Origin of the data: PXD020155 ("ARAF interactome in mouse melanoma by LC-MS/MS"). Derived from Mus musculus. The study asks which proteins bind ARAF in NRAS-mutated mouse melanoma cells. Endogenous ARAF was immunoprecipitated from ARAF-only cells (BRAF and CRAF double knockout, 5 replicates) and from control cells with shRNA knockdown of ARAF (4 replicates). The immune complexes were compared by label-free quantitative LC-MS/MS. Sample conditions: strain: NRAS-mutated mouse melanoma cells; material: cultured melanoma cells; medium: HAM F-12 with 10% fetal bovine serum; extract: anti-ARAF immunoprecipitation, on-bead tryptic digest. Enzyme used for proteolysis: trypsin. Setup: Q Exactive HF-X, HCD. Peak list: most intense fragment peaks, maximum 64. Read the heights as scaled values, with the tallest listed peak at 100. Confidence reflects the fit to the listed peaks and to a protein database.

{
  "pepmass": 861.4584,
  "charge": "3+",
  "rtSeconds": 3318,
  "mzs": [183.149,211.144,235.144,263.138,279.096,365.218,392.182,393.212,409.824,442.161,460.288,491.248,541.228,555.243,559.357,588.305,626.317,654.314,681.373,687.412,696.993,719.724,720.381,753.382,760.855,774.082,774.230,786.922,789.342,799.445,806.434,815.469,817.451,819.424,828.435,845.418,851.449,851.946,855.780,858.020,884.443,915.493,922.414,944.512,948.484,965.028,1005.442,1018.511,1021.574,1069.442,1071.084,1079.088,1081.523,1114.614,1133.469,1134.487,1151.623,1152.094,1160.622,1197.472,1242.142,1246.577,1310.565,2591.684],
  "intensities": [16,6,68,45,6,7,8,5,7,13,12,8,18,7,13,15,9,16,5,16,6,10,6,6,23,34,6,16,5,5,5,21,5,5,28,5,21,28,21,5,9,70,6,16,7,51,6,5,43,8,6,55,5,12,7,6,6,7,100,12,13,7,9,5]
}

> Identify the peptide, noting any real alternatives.
* VYYDLVKERSSQGLEQQVAITR (99%)

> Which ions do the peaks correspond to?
{"a2": 235.144, "b2": 263.138, "internal YD": 279.096, "internal YDL": 392.182, "internal YYD": 442.161, "y4": 460.288, "internal YDLV": 491.248, "b4": 541.228, "internal YYDL": 555.243, "y5": 559.357, "a5": 626.317, "b5": 654.314, "y6": 687.412, "y19^3": 719.724, "b6": 753.382, "y20^3": 774.082, "y14^2": 786.922, "y7": 815.469, "y21^3": 828.435, "y15^2": 851.449, "y15^2 13C": 851.946, "parent-17^3": 855.780, "b15^2": 884.443, "y16^2": 915.493, "y8": 944.512, "b16^2": 948.484, "y17^2": 965.028, "y18^2": 1021.574, "y19^2": 1079.088, "y10": 1114.614, "y20-18^2": 1151.623, "y20-17^2": 1152.094, "y20^2": 1160.622, "y21^2": 1242.142}